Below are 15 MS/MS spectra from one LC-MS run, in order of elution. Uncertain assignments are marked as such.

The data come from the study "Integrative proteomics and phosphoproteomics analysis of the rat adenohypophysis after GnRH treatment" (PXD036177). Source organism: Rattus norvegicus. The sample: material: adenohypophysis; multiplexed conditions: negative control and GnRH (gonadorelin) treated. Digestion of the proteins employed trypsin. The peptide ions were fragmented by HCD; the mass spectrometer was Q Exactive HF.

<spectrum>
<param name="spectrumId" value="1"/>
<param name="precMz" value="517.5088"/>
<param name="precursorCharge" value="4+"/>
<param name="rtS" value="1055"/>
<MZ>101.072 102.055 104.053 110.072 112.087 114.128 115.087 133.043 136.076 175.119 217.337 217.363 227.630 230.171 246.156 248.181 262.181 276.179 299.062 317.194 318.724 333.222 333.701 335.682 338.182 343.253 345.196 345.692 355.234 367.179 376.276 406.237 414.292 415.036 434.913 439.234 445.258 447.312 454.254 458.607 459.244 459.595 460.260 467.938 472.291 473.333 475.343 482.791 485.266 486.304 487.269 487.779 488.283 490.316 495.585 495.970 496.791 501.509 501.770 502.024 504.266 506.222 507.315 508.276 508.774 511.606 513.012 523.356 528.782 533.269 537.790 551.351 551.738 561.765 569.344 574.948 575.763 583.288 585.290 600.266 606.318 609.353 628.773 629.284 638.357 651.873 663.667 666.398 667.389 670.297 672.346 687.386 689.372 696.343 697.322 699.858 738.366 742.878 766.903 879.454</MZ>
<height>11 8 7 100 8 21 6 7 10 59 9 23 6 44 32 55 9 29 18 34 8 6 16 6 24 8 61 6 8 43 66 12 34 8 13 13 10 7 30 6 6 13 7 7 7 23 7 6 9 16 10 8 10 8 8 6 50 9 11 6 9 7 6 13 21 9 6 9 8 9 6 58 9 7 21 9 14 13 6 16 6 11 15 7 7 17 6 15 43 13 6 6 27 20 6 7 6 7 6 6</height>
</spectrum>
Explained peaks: 175.119: y1; 246.156: y2; 317.194: y3; 454.254: y4; 227.630: y4^2+; 583.288: y5; 551.738: y9^2+; 600.266: y10^2+; 628.773: y11^2+; 506.222: y13^3+; 343.253: b1; 414.292: b2; 551.351: b3; 276.179: b3^2+; 406.237: b5^2+; 495.585: b11^3+; 523.356: a3; 501.509: precursor-CH4SO^4+; 513.012: precursor-H2O^4+; 102.055: immonium E; 104.053: immonium M; 110.072: immonium H; 112.087: immonium R-NH3; 230.171: cleaved tag
Putative peptide: (tmt)-IAHIM(ox)GPPDRC(triox)EHAAR (0.85)

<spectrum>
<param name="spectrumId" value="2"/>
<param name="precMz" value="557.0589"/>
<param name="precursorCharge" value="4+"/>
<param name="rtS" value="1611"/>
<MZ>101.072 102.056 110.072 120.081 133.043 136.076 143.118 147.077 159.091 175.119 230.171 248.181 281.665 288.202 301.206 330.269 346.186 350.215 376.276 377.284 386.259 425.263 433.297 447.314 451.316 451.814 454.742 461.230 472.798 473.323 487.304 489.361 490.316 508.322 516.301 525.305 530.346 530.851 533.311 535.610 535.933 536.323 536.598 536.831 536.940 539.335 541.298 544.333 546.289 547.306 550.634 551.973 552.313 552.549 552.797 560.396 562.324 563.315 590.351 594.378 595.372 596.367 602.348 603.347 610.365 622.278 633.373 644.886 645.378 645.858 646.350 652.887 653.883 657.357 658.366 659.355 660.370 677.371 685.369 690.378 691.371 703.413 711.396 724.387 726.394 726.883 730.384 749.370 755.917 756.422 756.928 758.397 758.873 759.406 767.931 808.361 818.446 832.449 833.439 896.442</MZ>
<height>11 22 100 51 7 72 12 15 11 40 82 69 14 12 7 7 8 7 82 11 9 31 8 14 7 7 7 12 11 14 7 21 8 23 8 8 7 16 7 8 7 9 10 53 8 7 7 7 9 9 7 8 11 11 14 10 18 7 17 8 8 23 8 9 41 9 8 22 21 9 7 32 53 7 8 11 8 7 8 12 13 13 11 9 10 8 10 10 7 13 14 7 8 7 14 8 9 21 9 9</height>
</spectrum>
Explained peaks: 175.119: y1; 288.202: y2; 425.263: y3; 562.324: y4; 281.665: y4^2+; 691.371: y5; 346.186: y5^2+; 461.230: y7^2+; 818.446: y11^2+; 590.351: b4; 530.851: b6^2+; 595.372: b7^2+; 652.887: b8^2+; 703.413: b9^2+; 767.931: b10^2+; 832.449: b11^2+; 552.797: precursor-NH3^4+; 102.056: immonium E; 110.072: immonium H; 120.081: immonium F; 230.171: cleaved tag
Putative peptide: (tmt)-FVGGIK(tmt)EDTEEHHLR (0.99)

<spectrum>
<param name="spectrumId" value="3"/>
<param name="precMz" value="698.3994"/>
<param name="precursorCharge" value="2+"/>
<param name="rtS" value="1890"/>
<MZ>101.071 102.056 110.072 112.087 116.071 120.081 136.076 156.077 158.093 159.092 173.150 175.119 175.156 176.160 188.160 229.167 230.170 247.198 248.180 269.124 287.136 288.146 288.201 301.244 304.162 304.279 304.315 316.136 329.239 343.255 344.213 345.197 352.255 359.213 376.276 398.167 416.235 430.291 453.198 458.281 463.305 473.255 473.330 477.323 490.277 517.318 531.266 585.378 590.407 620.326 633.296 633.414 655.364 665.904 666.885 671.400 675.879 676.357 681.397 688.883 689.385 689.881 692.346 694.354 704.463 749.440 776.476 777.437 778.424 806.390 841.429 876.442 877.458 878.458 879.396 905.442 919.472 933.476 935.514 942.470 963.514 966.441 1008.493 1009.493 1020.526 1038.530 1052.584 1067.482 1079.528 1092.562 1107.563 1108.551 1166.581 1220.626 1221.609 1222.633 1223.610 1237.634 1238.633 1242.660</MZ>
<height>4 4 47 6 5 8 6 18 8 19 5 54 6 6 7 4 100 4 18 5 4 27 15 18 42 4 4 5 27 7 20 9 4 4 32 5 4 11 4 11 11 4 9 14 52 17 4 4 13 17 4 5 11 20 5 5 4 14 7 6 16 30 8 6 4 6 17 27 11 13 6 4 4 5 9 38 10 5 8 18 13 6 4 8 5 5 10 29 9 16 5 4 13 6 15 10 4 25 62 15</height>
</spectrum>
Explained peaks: 376.276: y1; 477.323: y2; 590.407: y3; 329.239: b1; 692.346: b4; 806.390: b5; 919.472: b6; 1020.526: b7; 344.213: y4-NH3^2+; 301.244: a1; 689.881: precursor-NH3^2+; 102.056: immonium E; 230.170: cleaved tag
Putative peptide: (tmt)-VSM(ox)ENLTK(tmt) (0.50)

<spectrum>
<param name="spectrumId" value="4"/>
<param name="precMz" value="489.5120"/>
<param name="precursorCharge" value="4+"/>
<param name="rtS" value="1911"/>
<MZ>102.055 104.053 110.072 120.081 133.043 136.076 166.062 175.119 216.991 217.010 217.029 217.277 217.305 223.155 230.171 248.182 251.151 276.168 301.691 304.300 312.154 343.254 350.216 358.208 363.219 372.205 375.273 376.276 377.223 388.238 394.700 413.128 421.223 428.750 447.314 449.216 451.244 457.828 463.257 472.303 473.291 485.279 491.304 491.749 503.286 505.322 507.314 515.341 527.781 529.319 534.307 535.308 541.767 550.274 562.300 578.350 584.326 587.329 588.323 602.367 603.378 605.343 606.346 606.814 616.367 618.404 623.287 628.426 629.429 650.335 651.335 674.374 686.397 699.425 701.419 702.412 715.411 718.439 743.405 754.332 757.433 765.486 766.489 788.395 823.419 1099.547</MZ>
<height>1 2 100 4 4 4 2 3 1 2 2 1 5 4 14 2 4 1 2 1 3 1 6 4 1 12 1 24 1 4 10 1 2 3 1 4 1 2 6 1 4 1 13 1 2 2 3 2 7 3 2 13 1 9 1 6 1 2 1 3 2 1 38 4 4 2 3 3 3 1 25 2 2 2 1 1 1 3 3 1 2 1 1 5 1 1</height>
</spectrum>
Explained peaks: 376.276: y1; 491.304: y2; 651.335: y3; 788.395: y4; 394.700: y4^2+; 451.244: y5^2+; 1099.547: y7; 550.274: y7^2+; 606.814: y8^2+; 388.238: b2; 535.308: b3; 606.346: b4; 743.405: b5; 372.205: b5^2+; 428.750: b6^2+; 463.257: b7^2+; 527.781: b8^2+; 584.326: b9^2+; 473.291: y2-H2O; 541.767: y7-NH3^2+; 507.314: a3; 578.350: a4; 715.411: a5; 223.155: int(HL-CO); 251.151: int(HL); 312.154: int(LS(-h2o)E); 413.128: int(HC(cam)D); 449.216: int(HLS(-h2o)E); 102.055: immonium E; 110.072: immonium H; 120.081: immonium F; 133.043: immonium C(cam); 230.171: cleaved tag
Putative peptide: (tmt)-GTFAHLS(-h2o)ELHC(cam)DK(tmt) (0.85) / (tmt)-GTFAHLSE(-h2o)LHC(cam)DK(tmt) (0.05)
Too few site-determining ions to place the modification firmly.

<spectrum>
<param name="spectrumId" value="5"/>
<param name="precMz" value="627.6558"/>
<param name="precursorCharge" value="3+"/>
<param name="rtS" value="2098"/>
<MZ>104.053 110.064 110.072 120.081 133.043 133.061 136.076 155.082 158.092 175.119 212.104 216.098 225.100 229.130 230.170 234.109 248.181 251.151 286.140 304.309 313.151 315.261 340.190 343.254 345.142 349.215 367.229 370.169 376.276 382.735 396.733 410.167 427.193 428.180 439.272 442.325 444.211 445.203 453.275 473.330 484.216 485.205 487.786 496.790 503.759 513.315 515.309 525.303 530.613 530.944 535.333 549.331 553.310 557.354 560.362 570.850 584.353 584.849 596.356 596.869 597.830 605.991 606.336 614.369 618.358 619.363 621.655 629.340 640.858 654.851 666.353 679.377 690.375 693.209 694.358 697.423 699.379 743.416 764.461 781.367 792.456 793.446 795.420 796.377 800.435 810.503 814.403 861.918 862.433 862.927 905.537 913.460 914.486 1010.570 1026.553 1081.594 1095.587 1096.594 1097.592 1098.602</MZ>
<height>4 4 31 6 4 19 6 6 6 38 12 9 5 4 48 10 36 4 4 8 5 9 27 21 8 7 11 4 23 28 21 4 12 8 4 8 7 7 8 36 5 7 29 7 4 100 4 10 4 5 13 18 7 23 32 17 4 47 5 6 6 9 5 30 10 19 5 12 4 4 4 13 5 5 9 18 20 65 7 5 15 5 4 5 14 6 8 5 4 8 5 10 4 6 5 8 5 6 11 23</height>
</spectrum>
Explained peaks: 133.061: y1; 234.109: y2; 445.203: y4; 367.229: b1; 525.303: b3; 679.377: b5; 340.190: b5^2+; 792.456: b6; 396.733: b6^2+; 905.537: b7; 453.275: b7^2+; 496.790: b8^2+; 597.830: b10^2+; 654.851: b11^2+; 690.375: b12^2+; 216.098: y2-H2O; 427.193: y4-H2O; 428.180: y4-NH3; 484.216: y5-H2O; 485.205: y5-NH3; 487.786: b8-H2O^2+; 553.310: b9-H2O^2+; 764.461: a6; 621.655: precursor-H2O^3+; 212.104: int(GPG); 313.151: int(PNT); 104.053: immonium M; 110.072: immonium H; 230.170: cleaved tag
Putative peptide: (tmt)-HTGPGILSMANAGPNTN (0.99)

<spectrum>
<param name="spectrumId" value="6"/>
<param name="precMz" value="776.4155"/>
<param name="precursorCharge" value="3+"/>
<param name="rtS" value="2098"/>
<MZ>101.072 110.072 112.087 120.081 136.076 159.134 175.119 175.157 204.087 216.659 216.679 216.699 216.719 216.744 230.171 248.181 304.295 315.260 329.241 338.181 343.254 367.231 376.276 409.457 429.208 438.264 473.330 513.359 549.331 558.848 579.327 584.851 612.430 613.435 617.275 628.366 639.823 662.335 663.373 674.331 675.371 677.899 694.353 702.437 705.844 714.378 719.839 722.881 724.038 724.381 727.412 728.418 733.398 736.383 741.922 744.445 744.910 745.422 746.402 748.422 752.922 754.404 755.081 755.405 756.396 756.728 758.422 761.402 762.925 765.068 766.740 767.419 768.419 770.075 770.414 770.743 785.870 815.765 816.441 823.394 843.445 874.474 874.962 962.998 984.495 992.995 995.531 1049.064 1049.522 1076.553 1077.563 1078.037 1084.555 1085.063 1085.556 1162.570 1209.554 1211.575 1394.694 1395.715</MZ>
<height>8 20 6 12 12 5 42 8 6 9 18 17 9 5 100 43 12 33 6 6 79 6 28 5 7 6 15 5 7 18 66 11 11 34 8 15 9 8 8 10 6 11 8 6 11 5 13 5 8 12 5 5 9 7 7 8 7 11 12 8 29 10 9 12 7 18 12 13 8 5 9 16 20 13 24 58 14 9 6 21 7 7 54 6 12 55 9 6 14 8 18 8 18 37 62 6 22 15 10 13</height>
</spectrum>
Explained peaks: 175.119: y1; 338.181: y2; 579.327: y4; 694.353: y5; 823.394: y6; 992.995: y15^2+; 662.335: y15^3+; 343.254: b1; 558.848: b6^2+; 752.922: b10^2+; 874.962: b12^2+; 995.531: b14^2+; 984.495: y15-NH3^2+; 315.260: a1; 770.414: precursor-H2O^3+; 770.743: precursor-NH3^3+; 101.072: immonium Q; 112.087: immonium R-NH3; 136.076: immonium Y; 230.171: cleaved tag
Putative peptide: (tmt)-LPAK(tmt)PEVSSDEDIQYR and a sodium ion in place of a proton (+21.982 Da), position not fixed by the fragments (0.40)

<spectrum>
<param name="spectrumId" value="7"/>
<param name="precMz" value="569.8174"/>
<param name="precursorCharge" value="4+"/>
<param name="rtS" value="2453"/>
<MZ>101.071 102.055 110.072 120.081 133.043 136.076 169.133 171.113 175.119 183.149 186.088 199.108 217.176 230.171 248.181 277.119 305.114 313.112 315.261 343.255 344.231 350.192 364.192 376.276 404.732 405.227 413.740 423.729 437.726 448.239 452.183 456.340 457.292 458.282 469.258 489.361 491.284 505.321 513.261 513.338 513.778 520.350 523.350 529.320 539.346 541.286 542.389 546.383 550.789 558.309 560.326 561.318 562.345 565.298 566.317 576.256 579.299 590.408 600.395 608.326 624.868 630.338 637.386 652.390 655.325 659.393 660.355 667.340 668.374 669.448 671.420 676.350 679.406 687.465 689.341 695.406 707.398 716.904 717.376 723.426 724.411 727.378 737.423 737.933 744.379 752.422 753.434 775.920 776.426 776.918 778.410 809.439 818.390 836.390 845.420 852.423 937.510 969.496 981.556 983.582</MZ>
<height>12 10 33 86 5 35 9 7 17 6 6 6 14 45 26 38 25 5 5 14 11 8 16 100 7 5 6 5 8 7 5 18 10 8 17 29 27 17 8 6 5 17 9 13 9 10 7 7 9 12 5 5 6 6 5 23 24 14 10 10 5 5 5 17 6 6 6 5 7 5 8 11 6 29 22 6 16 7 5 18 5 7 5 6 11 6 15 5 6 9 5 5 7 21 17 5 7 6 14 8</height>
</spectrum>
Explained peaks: 376.276: y1; 489.361: y2; 590.408: y3; 687.465: y4; 344.231: y4^2+; 695.406: b4; 752.422: b5; 809.439: b6; 405.227: b6^2+; 937.510: b7; 469.258: b7^2+; 550.789: b8^2+; 579.299: b9^2+; 669.448: y4-H2O; 565.298: b3-NH3; 101.071: immonium Q; 110.072: immonium H; 120.081: immonium F; 136.076: immonium Y; 230.171: cleaved tag
Putative peptide: (tmt)-HQSLGGQYGVQ(deam)GFPTIK(tmt) (0.90)

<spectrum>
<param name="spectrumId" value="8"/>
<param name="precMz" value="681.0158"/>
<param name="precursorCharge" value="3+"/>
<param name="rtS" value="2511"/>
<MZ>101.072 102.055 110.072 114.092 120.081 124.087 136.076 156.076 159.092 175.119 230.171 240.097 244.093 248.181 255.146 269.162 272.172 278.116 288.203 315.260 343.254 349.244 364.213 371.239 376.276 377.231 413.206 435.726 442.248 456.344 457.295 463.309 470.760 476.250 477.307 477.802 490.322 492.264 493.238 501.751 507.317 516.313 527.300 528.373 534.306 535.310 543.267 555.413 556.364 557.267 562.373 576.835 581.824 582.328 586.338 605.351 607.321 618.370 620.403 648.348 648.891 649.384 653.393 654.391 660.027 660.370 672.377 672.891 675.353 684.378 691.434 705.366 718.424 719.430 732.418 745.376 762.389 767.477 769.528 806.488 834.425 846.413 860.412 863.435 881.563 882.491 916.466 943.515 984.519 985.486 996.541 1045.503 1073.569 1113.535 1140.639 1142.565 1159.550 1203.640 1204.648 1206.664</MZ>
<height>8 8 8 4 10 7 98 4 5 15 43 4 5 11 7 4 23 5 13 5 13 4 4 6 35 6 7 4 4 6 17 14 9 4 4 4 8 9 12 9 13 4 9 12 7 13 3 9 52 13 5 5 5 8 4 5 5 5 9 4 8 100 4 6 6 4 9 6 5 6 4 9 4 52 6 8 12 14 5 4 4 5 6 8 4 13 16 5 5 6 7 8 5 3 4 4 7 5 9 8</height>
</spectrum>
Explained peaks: 175.119: y1; 272.172: y2; 371.239: y3; 534.306: y4; 648.348: y5; 705.366: y6; 762.389: y7; 863.435: y8; 1045.503: y10; 1159.550: y11; 343.254: b1; 457.295: b2; 556.364: b3; 719.430: b4; 882.491: b5; 996.541: b6; 255.146: y2-NH3; 846.413: y8-NH3; 916.466: y9-H2O; 315.260: a1; 528.373: a3; 691.434: a4; 136.076: immonium Y; 230.171: cleaved tag
Putative peptide: (tmt)-INVYYNE(-h2o)ATGGNYVPR (0.35) / (tmt)-INVYYNEAT(-h2o)GGNYVPR (0.15)
Too few site-determining ions to place the modification firmly.

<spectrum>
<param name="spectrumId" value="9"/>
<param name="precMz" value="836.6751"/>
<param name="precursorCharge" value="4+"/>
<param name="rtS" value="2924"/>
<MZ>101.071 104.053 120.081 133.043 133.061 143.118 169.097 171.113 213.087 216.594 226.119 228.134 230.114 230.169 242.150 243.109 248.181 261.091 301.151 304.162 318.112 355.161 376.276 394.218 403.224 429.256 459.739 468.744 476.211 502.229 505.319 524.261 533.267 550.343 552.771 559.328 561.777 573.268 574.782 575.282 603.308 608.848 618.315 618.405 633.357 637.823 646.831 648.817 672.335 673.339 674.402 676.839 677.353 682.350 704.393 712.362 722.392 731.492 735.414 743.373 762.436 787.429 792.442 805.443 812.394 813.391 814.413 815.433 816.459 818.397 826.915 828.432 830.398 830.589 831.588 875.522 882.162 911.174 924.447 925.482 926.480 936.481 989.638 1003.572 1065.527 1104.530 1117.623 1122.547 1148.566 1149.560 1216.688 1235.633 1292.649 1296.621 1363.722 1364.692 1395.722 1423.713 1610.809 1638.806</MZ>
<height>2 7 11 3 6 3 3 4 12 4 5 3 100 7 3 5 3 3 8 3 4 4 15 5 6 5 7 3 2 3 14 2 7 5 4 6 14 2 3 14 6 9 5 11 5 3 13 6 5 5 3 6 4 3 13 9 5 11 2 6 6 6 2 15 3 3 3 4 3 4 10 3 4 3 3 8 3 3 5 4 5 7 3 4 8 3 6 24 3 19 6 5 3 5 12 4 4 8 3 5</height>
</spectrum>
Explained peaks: 133.061: y1; 230.114: y2; 301.151: y3; 826.915: y16^2+; 633.357: b4; 704.393: b5; 805.443: b6; 936.481: b7; 1065.527: b8; 1122.547: b9; 1235.633: b10; 1292.649: b11; 213.087: y2-NH3; 818.397: y16-NH3^2+; 787.429: b6-H2O; 1104.530: b9-H2O; 226.119: int(APG); 228.134: int(GIG); 242.150: int(IGA); 318.112: int(MEG); 355.161: int(PGAE); 502.229: int(PGAEF); 573.268: int(PGAEFA); 101.071: immonium Q; 104.053: immonium M; 120.081: immonium F; 230.169: cleaved tag
Putative peptide: (tmt)-FGQAATMEGIGAIGGTPPAFNRPAPGAEFAPN (0.90)

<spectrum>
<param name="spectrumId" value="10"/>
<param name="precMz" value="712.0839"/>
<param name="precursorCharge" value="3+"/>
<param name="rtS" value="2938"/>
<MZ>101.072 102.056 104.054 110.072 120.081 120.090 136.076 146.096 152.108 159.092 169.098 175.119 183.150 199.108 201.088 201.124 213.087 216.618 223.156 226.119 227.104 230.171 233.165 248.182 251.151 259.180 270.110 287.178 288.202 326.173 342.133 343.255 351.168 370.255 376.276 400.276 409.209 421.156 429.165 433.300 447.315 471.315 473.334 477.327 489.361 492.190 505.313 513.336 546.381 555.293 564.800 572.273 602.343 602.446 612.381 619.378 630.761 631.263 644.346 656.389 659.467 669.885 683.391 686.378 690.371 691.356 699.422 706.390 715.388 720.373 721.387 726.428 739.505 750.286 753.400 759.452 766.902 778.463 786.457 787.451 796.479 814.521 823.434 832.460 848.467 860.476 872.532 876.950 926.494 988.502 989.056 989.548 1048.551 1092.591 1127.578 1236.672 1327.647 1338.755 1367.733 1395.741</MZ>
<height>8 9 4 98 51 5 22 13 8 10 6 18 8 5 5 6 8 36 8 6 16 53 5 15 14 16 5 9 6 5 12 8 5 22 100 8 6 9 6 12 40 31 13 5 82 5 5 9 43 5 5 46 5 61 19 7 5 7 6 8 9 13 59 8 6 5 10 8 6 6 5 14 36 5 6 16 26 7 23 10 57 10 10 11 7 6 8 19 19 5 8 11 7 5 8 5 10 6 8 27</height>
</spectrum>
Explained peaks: 376.276: y1; 489.361: y2; 602.446: y3; 739.505: y4; 370.255: y4^2+; 1338.755: y9; 669.885: y9^2+; 726.428: y10^2+; 832.460: y12^2+; 400.276: b2; 471.315: b3; 683.391: b5; 796.479: b6; 1395.741: b11; 766.902: b12^2+; 778.463: b6-H2O; 1367.733: a11; 169.098: int(AP); 199.108: int(PE-CO); 213.087: int(PD); 223.156: int(HL-CO); 227.104: int(PE); 251.151: int(HL); 326.173: int(PDL); 102.056: immonium E; 110.072: immonium H; 136.076: immonium Y; 230.171: cleaved tag
Putative peptide: (tmt)-GLAPDLPED(-h2o)LYHLIK(tmt) (0.55) / (tmt)-GLAPDLPE(-h2o)DLYHLIK(tmt) (0.30)
Too few site-determining ions to place the modification firmly.

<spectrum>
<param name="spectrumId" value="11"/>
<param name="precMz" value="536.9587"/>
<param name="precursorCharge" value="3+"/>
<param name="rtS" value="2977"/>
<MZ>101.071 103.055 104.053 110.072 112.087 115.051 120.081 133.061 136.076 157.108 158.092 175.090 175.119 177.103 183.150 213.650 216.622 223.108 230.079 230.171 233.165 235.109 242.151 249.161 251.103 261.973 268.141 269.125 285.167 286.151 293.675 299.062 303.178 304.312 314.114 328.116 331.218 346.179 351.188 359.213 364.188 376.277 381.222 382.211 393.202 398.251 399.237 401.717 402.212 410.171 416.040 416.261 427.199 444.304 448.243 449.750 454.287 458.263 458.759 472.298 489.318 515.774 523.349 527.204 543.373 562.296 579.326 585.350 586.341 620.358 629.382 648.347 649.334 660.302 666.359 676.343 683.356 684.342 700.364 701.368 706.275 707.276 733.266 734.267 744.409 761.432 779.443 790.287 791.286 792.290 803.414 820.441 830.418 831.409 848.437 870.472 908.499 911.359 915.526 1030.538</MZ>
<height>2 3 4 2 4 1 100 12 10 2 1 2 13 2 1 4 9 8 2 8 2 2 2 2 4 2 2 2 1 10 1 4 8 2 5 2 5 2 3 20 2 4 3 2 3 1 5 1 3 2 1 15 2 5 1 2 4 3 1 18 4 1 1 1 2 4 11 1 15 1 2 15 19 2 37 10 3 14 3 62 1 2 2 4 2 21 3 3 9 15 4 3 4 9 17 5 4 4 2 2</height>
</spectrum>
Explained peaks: 175.119: y1; 303.178: y2; 416.261: y3; 579.326: y4; 648.347: y5; 761.432: y6; 381.222: y6^2+; 908.499: y7; 359.213: b1; 472.298: b2; 586.341: b3; 701.368: b4; 848.437: b5; 1030.538: b7; 157.108: y1-H2O; 158.092: y1-NH3; 285.167: y2-H2O; 286.151: y2-NH3; 398.251: y3-H2O; 399.237: y3-NH3; 562.296: y4-NH3; 744.409: y6-NH3; 454.287: b2-H2O; 683.356: b4-H2O; 684.342: b4-NH3; 830.418: b5-H2O; 831.409: b5-NH3; 331.218: a1; 444.304: a2; 820.441: a5; 230.079: int(ND); 242.151: int(LQ); 346.179: int(IS(-h2o)Y); 101.071: immonium Q; 112.087: immonium R-NH3; 120.081: immonium F; 136.076: immonium Y; 230.171: cleaved tag
Putative peptide: (tmt)-ELNDFIS(-h2o)YLQR (0.30)

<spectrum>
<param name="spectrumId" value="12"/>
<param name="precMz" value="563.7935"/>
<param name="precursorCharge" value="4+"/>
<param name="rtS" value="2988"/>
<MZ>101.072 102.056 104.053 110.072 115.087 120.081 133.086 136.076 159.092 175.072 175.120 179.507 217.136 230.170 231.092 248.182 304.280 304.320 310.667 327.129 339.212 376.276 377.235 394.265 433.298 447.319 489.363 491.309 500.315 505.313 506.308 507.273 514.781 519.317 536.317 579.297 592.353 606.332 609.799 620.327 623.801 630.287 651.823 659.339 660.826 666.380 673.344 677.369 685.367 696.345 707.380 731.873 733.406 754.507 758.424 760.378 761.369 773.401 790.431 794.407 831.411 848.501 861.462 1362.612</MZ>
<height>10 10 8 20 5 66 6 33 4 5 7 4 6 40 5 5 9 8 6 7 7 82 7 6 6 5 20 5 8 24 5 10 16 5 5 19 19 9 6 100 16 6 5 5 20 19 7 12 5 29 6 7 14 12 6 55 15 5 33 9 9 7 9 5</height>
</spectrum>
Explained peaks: 376.276: y1; 505.313: y2; 592.353: y3; 707.380: y4; 794.407: y5; 579.297: y8^2+; 660.826: y9^2+; 696.345: y10^2+; 731.873: y11^2+; 760.378: y12^2+; 377.235: b1; 620.327: b3; 733.406: b4; 790.431: b5; 861.462: b6; 651.823: y9-H2O^2+; 773.401: b5-NH3; 101.072: immonium Q; 102.056: immonium E; 120.081: immonium F; 136.076: immonium Y; 230.170: cleaved tag
Putative peptide: (tmt)-FQDLGAAYEVLSDSEK(tmt) with a sodium ion in place of a proton (+21.982 Da); the site is not settled (0.90)

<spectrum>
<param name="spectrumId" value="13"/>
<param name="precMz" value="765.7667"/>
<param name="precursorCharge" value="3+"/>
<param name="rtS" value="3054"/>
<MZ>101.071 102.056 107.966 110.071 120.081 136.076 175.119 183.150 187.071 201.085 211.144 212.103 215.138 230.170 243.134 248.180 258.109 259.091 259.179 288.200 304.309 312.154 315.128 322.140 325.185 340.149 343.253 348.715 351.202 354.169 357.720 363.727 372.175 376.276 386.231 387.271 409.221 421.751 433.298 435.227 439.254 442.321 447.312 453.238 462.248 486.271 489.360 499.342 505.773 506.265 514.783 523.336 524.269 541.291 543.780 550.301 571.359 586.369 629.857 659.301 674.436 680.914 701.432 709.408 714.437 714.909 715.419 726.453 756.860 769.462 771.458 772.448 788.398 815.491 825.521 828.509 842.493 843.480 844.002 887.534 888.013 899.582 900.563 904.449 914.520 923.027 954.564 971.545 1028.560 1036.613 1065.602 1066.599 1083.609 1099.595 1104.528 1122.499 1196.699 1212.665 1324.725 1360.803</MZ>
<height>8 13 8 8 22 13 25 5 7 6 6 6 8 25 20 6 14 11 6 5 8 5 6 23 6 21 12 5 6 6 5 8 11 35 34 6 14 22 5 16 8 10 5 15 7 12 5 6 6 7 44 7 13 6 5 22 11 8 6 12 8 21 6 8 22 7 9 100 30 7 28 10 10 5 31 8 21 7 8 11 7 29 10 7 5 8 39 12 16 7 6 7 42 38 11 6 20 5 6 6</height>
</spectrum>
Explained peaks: 175.119: y1; 288.200: y2; 387.271: y3; 726.453: y6; 363.727: y6^2+; 825.521: y7; 954.564: y8; 1083.609: y9; 1196.699: y10; 1324.725: y12; 343.253: b1; 442.321: b2; 499.342: b3; 586.369: b4; 714.437: b5; 771.458: b6; 842.493: b7; 971.545: b8; 1028.560: b9; 1099.595: b10; 1212.665: b11; 1065.602: y9-H2O; 258.109: int(GAE); 315.128: int(GAEG); 372.175: int(LEE); 439.254: int(EVPL); 101.071: immonium Q; 102.056: immonium E; 230.170: cleaved tag; 1066.599: y9-H2O isotope
Putative peptide: (tmt)-IVGSQGAEGALEEVPLEVLR (0.99)

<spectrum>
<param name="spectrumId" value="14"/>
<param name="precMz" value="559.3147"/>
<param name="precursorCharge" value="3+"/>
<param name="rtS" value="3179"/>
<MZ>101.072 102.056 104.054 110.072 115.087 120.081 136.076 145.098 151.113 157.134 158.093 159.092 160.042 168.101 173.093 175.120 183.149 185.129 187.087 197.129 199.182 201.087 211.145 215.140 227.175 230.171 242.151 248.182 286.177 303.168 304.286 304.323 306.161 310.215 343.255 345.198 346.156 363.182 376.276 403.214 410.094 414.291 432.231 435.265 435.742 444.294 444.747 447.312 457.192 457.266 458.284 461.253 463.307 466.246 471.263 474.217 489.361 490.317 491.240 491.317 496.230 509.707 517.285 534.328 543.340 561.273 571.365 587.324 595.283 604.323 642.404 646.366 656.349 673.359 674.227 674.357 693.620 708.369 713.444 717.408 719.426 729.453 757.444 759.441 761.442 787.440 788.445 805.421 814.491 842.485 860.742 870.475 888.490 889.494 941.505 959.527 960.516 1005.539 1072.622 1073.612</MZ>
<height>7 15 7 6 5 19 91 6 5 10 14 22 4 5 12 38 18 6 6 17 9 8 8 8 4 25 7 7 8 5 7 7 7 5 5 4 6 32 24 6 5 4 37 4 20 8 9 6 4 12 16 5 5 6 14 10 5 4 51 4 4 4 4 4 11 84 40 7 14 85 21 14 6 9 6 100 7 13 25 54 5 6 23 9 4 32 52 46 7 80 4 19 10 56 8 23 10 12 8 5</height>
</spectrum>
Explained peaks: 175.120: y1; 306.161: y2; 363.182: y3; 491.240: y4; 604.323: y5; 717.408: y6; 788.445: y7; 889.494: y8; 432.231: b2; 561.273: b3; 674.357: b4; 787.440: b5; 888.490: b6; 959.527: b7; 158.093: y1-NH3; 346.156: y3-NH3; 474.217: y4-NH3; 656.349: b4-H2O; 870.475: b6-H2O; 646.366: a4; 759.441: a5; 145.098: int(TA-CO); 157.134: int(AI-CO); 173.093: int(TA); 185.129: int(AI); 197.129: int(LT-H2O); 199.182: int(IL-CO); 215.140: int(LT); 227.175: int(IL); 242.151: int(IQ); 286.177: int(LTA); 457.266: int(EILT); 101.072: immonium Q; 102.056: immonium E; 104.054: immonium M; 230.171: cleaved tag
Putative peptide: (tmt)-SN(deam)EILTAIIQGMR (0.98)

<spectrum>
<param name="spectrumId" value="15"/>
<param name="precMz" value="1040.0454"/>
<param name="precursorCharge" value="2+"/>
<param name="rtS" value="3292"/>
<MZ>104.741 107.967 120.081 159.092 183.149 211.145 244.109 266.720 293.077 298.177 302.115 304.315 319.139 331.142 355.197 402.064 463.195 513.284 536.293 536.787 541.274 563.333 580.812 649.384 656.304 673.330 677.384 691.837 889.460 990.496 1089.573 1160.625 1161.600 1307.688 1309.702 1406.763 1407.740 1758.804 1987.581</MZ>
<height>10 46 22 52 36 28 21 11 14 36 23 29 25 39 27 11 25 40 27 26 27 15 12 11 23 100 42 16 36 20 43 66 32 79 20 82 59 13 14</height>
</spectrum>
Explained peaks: 319.139: y2; 463.195: y4; 673.330: y6; 563.333: b3; 677.384: b4; 889.460: b6; 990.496: b7; 1089.573: b8; 1160.625: b9; 1307.688: b10; 1406.763: b11; 302.115: y2-NH3; 656.304: y6-NH3; 649.384: a4; 183.149: int(PI-CO); 211.145: int(PI); 244.109: int(GW); 298.177: int(PIS); 331.142: int(SGW); 355.197: int(PISG); 541.274: int(PISGW); 120.081: immonium F; 159.092: immonium W
Putative peptide: (tmt)-IGYNPDTVAFVPISGWN (0.99)